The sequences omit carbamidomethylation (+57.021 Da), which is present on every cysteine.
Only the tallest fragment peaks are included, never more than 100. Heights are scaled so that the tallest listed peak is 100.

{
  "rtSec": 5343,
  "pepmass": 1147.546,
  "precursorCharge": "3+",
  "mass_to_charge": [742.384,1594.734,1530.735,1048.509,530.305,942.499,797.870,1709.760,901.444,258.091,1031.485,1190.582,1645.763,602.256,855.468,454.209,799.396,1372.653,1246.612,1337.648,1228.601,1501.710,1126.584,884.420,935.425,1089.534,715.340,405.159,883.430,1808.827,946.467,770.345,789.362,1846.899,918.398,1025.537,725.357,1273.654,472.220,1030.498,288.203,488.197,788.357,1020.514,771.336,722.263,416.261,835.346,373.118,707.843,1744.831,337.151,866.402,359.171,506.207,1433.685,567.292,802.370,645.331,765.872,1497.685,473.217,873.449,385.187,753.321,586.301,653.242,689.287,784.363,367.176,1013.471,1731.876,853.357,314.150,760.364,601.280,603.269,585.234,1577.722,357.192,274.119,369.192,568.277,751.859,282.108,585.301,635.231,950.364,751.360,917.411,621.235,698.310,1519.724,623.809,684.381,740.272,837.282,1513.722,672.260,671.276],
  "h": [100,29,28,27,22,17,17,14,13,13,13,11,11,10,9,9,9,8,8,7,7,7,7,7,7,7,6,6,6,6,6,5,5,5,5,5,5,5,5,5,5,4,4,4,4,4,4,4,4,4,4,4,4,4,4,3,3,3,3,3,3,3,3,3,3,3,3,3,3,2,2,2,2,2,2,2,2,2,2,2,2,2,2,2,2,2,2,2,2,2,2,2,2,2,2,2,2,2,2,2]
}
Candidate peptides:
  LPFNNESVFPTWSIVDPCFTM[Oxidation]SLPDNQIR: 99%
Molecular formula: C155H230N38O47S2
Calculated mass: 3439.6217 Da
Explained intensity: 79%
Backbone bonds with an ion: 21 of 28
Source protein: NADP-dependent alcohol dehydrogenase 3 (ADH3, Q24857)
Position in protein: 165-193
Taxon: Entamoeba histolytica
Observed mass: 3439.616 Da
Matched peaks:
258.09,int PC
274.12,int WS
288.20,y2+
359.17,int PFN
367.18,int PTW-H2O
373.12,int DPC
385.19,int PTW
405.16,int PCF
416.26,y3+
472.22,int PTWS
473.22,int PFNN
506.21,int PCFT
530.31,y4+
585.30,int PTWSI
586.30,b5+
602.26,int PFNNE
645.33,y5+
653.24,int PCFTM[Oxidation]
689.29,int PFNNES
698.31,b6-NH3+
715.34,b6+
725.36,y6-NH3+
740.27,int PCFTM[Oxidation]S
742.38,y6+
765.87,y13-CH4SO++
784.36,b7-H2O+
789.36,y13-NH3++
797.87,y13++
802.37,b7+
855.47,y7+
873.45,a8+
883.43,b8-H2O+
884.42,b8-NH3+
901.44,b8+
942.50,y8+
1020.51,a9+
1025.54,y9-CH4SO+
1030.50,b9-H2O+
1031.49,b9-NH3+
1048.51,b9+
1089.53,y9+
1126.58,y10-CH4SO+
1190.58,y10+
1228.60,b11-H2O+
1246.61,b11+
1273.65,y11-CH4SO+
1337.65,y11+
1433.69,y12-CH4SO+
1497.69,y12+
1501.71,b13-H2O+
1519.72,b13+
1530.74,y13-CH4SO+
1594.73,y13+
1645.76,y14-CH4SO+
1709.76,y14+
1731.88,b15+
1744.83,y15-CH4SO+
1808.83,y15+
1846.90,b16+

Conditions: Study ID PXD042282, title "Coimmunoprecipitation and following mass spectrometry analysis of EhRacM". The sample is from Entamoeba histolytica HM-1:IMSS. Sample conditions: strain: HM-1:IMSS; material: trophozoites; genotype: HA-EhRacM overexpression; treatment: DSP crosslinking; medium: BIS medium; extract: anti-HA co-immunoprecipitation eluate. Protease: trypsin. Spectrometer: Orbitrap Fusion Lumos.